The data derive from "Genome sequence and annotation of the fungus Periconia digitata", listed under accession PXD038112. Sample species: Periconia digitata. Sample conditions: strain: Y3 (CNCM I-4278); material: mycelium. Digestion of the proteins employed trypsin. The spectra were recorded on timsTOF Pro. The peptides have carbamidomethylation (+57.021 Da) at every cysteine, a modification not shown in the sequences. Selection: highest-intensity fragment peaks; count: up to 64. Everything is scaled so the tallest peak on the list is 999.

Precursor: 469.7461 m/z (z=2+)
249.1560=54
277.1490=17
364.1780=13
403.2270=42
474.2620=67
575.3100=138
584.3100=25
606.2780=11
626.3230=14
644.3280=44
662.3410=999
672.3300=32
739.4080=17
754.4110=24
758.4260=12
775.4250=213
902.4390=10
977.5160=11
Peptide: YLSTALDR, almost certain
Modifications: none
Elemental formula: C41H67N11O14
Calculated monoisotopic mass: 937.4869 Da
Precursor error: -9.8 ppm
Protein match: Glucose-methanol-choline oxidoreductase N-terminal domain-containing protein (PDIGIT_LOCUS3265, A0A9W4U8Q6)
Residues: 395-402
Species: Periconia digitata
Neutral mass: 937.478 Da
Peptide ends: one end was not made by the enzyme
Annotation: a2 (249.16); b2 (277.15); y3 (403.23); y4 (474.26); y5 (575.31); y6-18 (644.33); y6 (662.34); y7 (775.43)